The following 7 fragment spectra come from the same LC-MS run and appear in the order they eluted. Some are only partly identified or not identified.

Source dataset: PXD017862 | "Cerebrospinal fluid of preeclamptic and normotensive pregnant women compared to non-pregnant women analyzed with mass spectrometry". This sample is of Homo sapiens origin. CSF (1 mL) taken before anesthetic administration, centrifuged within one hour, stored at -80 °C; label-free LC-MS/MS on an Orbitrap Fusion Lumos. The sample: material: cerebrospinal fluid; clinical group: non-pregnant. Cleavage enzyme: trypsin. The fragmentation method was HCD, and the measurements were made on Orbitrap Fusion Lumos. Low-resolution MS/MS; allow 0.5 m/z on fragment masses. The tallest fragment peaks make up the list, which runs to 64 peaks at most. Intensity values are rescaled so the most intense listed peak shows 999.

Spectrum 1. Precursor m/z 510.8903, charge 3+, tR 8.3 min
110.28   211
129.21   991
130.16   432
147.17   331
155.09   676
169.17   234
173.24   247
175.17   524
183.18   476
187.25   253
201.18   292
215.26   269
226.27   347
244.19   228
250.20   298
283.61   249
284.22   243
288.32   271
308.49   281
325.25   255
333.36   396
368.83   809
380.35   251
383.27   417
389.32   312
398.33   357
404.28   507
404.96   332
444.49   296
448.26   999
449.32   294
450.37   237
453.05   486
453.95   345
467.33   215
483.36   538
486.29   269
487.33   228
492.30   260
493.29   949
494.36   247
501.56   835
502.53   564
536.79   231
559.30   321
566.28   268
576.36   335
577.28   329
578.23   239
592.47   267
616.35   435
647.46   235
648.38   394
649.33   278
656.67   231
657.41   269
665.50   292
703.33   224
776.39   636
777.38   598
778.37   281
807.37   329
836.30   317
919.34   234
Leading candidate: EAEEHQETQ(+0.98)C(+57.02)LR
Posterior probability: 75%
Next best: EAEEHQ(+0.98)ETQC(+57.02)LR (confidence 15%)
The site of the modification is ambiguous.
Observed mass: 1529.649 Da
Annotated peaks, assuming the first:
110.28  imm H
173.24  a2
175.17  y1
201.18  b2
288.32  y2
404.28  y6++
444.49  y10+++
448.26  y3
449.32  y3 M+1
536.79  y8++
559.30  y4-H2O
807.37  y6

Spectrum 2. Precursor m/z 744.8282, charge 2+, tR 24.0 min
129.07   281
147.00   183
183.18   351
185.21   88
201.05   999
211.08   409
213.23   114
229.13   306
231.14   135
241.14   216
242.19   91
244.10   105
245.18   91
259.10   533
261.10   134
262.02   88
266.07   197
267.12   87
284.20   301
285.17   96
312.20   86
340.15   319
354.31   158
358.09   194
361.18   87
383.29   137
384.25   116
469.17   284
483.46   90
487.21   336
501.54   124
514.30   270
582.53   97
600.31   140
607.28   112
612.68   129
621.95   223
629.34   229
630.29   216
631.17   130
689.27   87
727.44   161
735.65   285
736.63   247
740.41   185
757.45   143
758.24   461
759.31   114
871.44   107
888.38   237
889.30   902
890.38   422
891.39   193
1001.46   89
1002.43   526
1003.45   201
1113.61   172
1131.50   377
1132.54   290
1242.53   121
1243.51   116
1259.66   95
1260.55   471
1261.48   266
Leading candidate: EVEELMEDTQ(+0.98)HK
Posterior probability: 98%
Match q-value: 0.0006; Observed mass: 1487.642 Da
Annotated peaks:
129.07  y1-H2O
147.00  y1
201.05  a2
211.08  b2-H2O
229.13  b2
266.07  y2-H2O
284.20  y2
340.15  b3-H2O
358.09  b3
469.17  b4-H2O
487.21  b4
514.30  y4
600.31  b5
629.34  y5
758.24  y6
759.31  y6 M+1
889.30  y7
890.38  y7 M+1
1002.43  y8
1003.45  y8 M+1
1131.50  y9
1132.54  y9 M+1
1242.53  y10-H2O
1260.55  y10
1261.48  y10 M+1

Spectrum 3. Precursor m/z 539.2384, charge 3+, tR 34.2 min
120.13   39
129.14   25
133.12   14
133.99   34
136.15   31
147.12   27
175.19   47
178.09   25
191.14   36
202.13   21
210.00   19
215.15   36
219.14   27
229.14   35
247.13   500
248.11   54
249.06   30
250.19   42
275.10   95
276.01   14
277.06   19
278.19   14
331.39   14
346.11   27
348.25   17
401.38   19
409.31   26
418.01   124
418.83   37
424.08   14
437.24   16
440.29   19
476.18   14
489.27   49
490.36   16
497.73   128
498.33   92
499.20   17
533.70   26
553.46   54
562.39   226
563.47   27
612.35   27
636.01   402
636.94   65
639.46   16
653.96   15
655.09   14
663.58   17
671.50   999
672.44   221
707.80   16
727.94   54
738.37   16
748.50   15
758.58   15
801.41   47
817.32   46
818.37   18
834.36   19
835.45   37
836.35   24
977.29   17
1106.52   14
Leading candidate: no reliable match
Observed mass: 1614.693 Da

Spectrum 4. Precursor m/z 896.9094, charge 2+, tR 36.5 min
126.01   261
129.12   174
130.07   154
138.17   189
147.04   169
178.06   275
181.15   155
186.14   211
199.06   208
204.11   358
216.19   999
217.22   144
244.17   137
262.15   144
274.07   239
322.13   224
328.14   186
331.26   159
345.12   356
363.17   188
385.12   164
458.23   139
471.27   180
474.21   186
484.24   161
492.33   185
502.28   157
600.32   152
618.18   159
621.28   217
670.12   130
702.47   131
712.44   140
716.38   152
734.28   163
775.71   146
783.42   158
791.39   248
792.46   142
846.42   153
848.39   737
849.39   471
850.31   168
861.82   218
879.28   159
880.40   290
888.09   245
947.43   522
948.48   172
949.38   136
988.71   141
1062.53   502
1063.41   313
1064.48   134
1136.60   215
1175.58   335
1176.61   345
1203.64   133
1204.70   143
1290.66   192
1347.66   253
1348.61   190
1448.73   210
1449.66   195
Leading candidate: SQETGDLDVGGLQ(+0.98)ETDK
Posterior probability: 99%
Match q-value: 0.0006; Observed mass: 1791.804 Da
Annotated peaks:
129.12  y1-H2O
147.04  y1
199.06  b2-NH3
216.19  b2
244.17  y2-H2O
262.15  y2
328.14  b3-NH3
345.12  b3
363.17  y3
474.21  y4-H2O or y9++
492.33  y4
600.32  b6-H2O
618.18  b6
621.28  y5
716.38  y6-H2O
734.28  y6
791.39  y7
792.46  y7 M+1
846.42  b8
848.39  y8
849.39  y8 M+1
888.09  precursor-H2O++
947.43  y9
948.48  y9 M+1
1062.53  y10
1063.41  y10 M+1
1175.58  y11
1290.66  y12
1347.66  y13
1348.61  y13 M+1
1448.73  y14
1449.66  y14 M+1

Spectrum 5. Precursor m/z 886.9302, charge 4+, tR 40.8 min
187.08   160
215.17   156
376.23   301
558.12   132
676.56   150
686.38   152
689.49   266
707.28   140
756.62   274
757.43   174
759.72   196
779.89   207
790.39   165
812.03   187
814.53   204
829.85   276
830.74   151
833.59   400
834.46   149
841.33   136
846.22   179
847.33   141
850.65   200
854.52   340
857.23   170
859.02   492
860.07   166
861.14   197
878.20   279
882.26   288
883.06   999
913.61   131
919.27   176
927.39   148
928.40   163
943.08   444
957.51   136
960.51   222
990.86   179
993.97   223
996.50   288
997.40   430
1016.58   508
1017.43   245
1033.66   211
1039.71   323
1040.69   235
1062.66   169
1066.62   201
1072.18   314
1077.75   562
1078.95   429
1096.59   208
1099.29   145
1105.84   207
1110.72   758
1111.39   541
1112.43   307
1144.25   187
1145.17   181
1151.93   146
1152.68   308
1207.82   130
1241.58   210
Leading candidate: LTVDKSRWQEGNVFSCSVMHEALHNHYTQK
Posterior probability: 99%
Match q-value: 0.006; Observed mass: 3543.692 Da
Annotated peaks:
187.08  a2
215.17  b2
376.23  y3
558.12  b9++
676.56  y5
689.49  y11++
790.39  y6
919.27  b24+++
927.39  y7
943.08  y16++
960.51  b17-H2O++
1016.58  y17++
1039.71  y26+++
1096.59  b9-H2O
1111.39  y9
1112.43  y9 M+1
1144.25  b20-H2O++
1151.93  y20++

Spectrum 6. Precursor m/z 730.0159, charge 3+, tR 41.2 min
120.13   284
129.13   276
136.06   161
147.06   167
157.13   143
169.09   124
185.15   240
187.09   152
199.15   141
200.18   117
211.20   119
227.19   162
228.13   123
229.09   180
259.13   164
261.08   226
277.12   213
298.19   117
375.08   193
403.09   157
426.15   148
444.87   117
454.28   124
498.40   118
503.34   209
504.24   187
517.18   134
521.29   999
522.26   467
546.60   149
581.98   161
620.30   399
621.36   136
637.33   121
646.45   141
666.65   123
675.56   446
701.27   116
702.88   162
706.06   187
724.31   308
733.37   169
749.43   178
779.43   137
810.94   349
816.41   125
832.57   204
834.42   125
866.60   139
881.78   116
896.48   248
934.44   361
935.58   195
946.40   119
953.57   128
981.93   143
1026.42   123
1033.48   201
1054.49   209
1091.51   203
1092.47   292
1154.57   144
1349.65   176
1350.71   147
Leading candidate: SSNNPHSPIVEEFQ(+0.98)VPYNK with an M+1 precursor
Posterior probability: 65%
Next best: SSNNPHSPIVEEFQVPYN(+0.98)K with an M+1 precursor (confidence 25%)
Observed mass: 2187.026 Da (M+1 peak)
Annotated peaks, assuming the first:
120.13  imm F
129.13  y1-H2O
136.06  imm Y
147.06  y1 or a2
157.13  b2-H2O
261.08  y2 or a3
403.09  b4
517.18  b10++
521.29  y4
522.26  y4 M+1
581.98  b11++
620.30  y5
621.36  y5 M+1
637.33  b6 or b12-H2O++
646.45  b12++
724.31  b7
749.43  y6
896.48  y7
934.44  b9
935.58  b9 M+1
1033.48  b10
1154.57  y9
1349.65  y11-NH3
1350.71  y11-NH3 M+1

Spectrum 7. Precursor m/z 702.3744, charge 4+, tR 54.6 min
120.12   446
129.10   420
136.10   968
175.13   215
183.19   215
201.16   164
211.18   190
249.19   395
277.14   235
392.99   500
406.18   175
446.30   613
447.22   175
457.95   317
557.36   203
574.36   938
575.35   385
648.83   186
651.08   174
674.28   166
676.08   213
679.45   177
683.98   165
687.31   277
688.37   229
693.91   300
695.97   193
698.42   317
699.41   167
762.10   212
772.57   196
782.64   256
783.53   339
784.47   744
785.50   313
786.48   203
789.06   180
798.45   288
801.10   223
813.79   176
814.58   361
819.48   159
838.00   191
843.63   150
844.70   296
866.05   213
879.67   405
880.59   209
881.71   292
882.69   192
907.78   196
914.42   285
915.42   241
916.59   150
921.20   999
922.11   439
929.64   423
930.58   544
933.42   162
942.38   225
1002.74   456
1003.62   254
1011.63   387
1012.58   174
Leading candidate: YLEVQYKPQVHIQMTYPLQGLTR with an M+1 precursor
Posterior probability: 85%
Next best: another sequence or form (confidence 15%)
Observed mass: 2805.468 Da (M+1 peak)
Annotated peaks:
136.10  imm Y
175.13  y1
249.19  a2
277.14  b2
392.99  y7++
406.18  b3
446.30  y4
447.22  y4 M+1
557.36  y5-NH3
574.36  y5
575.35  y5 M+1
687.31  y6
784.47  y7
785.50  y7 M+1
879.67  b14++
881.71  y22+++
921.20  b15-H2O++
1002.74  b16-H2O++
1011.63  b16++